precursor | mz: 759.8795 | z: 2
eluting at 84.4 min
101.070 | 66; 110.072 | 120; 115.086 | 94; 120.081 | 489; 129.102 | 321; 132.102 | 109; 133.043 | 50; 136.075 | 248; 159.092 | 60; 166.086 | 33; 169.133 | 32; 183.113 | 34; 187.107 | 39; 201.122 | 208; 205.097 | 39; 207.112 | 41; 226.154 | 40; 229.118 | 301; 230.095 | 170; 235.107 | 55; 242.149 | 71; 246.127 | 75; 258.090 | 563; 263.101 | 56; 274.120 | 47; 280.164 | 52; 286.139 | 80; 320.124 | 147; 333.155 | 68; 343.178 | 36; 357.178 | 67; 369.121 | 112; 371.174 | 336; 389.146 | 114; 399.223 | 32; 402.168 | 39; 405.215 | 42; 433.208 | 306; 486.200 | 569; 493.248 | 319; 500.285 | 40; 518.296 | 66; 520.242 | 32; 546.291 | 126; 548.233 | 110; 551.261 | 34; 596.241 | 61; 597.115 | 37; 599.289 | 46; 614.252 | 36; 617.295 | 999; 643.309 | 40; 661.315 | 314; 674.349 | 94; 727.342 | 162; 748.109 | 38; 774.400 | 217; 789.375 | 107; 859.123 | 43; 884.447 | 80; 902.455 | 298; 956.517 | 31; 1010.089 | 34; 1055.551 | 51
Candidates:
1. IDFGLDLQPC(cam)IDL [90%]
2. LDFGLDLQPC(cam)IDL [10%]
Modified residues: carbamidomethylation on C10; Elemental formula: C68H107N15O22S; Monoisotopic mass: 1517.7436 Da; Share of listed intensity explained: 73%; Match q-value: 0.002; Precursor neutral mass: 1517.744 Da; Residues whose order the peaks leave open: I1-D2, F3-G4, C10-D12
Identified fragments (best match): 101.070: imm Q; 120.081: imm F; 132.102: y1; 133.043: imm C(cam); 201.122: a2; 205.097: int(FG); 229.118: b2; 230.095: int(PC(cam)-CO); 235.107: int(DF-CO); 242.149: int(LQ); 246.127: int(C(cam)I-CO); 258.090: int(PC(cam)); 263.101: int(DF); 274.120: int(C(cam)I); 286.139: int(GLD); 320.124: int(DFG); 357.178: int(DLQ); 371.174: int(PC(cam)I); 389.146: int(C(cam)ID); 399.223: int(GLDL); 405.215: a4; 433.208: b4; 486.200: int(PC(cam)ID); 518.296: a5; 520.242: y4; 546.291: b5; 599.289: y5-H2O; 617.295: y5; 643.309: b6-H2O; 661.315: b6; 727.342: y6-H2O; 774.400: b7; 884.447: b8-H2O; 902.455: b8

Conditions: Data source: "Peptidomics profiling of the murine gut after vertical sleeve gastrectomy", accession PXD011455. The analysed material came from Mus musculus. Experimental condition: extract: 80% acetonitrile supernatant, HLB solid phase extraction, reduced and alkylated peptides. The samples were not digested with a protease. Instrument | Q Exactive.